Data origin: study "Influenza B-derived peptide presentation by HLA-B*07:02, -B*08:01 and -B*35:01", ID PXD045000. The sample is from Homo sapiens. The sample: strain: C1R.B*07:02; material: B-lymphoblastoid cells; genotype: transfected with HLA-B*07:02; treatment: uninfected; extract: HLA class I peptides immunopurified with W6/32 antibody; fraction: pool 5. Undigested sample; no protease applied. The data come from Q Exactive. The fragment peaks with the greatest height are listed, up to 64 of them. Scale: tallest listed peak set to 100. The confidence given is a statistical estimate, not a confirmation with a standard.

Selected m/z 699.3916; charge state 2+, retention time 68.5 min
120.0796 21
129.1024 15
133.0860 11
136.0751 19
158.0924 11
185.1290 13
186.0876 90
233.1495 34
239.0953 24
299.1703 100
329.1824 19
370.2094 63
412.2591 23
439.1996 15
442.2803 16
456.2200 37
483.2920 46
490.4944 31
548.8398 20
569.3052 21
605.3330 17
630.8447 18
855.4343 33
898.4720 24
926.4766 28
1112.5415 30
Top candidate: ANIAILNNNLNTL
Reliability: 0.90
Mods: none | Molecular formula: C60H104N18O20 | Mass error: +0.9 ppm | Bonds covered: 5 of 12 | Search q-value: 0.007 | Measured neutral mass: 1396.769 Da | Residues whose order the peaks leave open: A1-N2, L6-N11, T12-L13
Explained peaks: 158.0924 (a2), 185.1290 (int IA), 186.0876 (b2), 233.1495 (y2), 299.1703 (b3), 329.1824 (y3-H2O), 370.2094 (b4), 456.2200 (int LNNN), 483.2920 (b5), 898.4720 (y8-NH3)